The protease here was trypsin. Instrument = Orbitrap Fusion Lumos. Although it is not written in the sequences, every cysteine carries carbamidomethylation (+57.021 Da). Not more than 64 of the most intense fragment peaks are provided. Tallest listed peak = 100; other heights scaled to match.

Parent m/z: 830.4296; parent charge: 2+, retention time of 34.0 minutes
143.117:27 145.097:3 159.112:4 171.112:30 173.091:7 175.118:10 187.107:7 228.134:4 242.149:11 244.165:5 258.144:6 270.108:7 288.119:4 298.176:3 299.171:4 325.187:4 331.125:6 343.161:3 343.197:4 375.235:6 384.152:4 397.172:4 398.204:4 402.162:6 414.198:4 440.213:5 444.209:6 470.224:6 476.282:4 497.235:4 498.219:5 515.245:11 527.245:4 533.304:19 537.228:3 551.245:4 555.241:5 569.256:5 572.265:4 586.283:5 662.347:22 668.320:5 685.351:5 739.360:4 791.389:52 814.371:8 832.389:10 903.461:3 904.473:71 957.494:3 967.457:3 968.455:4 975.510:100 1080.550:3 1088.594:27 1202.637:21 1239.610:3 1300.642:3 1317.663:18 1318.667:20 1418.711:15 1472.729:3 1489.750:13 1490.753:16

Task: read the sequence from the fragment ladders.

Precursor m/z = 830.4296, charge = 2+, neutral mass = 1658.845 Da.

y ladder, starting at 19.018 for water plus a proton, read from the C-terminus:
y1 175.118: +156.100 = R
y3 375.235: +200.117 = a gap, perhaps L/I + S, or T + V
y4 476.282: +101.047 = T
y5 533.304: +57.022 = G
y6 662.347: +129.043 = E
y7 791.389: +129.042 = E
y8 904.473: +113.084 = L/I
y9 975.510: +71.037 = A
y10 1088.594: +113.084 = L/I
y11 1202.637: +114.043 = N
y12 1317.663: +115.026 = D
y13 1418.711: +101.048 = T
y14 1489.750: +71.039 = A
Beyond the last y ion, up to the whole peptide (MH+): 170.10 = a gap, perhaps A + V, or G + L/I

In the b series, reading runs from the N-terminus and begins at a proton (1.007):
b2 171.112: +170.105 = a gap, perhaps A + V, or G + L/I
b3 242.149: +71.037 = A
b4 343.197: +101.048 = T
b6 572.265: +229.068 = a gap, perhaps D + N
b7 685.351: +113.086 = L/I

The steps fix [170.105]ATDNLALEEGT[200.117]R, where a mass stands for residues that they leave open. Read L as L or I.

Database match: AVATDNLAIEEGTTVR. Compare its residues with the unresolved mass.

AV accounts for the 170.105 gap (calc. 170.106).
TV accounts for the 200.117 gap (calc. 200.116).
The whole peptide comes to 1658.848 Da, against 1658.845 measured.

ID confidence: 99%
What each peak is:
143.117	a2
145.097	int. AT-CO
171.112	b2
173.091	int. AT
175.118	y1
228.134	int. NL
242.149	b3
270.108	int. ATD-H2O
288.119	int. ATD
299.171	int. NLA
325.187	b4-H2O
331.125	int. TDN
343.161	int. DNL
343.197	b4
375.235	y3
402.162	int. ATDN
414.198	int. DNLA
440.213	b5-H2O
444.209	int. TDNL
476.282	y4
533.304	y5
555.241	b6-NH3
572.265	b6
662.347	y6
668.320	b7-NH3
685.351	b7
739.360	b8-NH3
791.389	y7
904.473	y8
957.494	y9-H2O
975.510	y9
1088.594	y10
1202.637	y11
1300.642	y12-NH3
1317.663	y12
1318.667	y12 iso1
1418.711	y13
1472.729	y14-NH3
1489.750	y14
1490.753	y14 iso1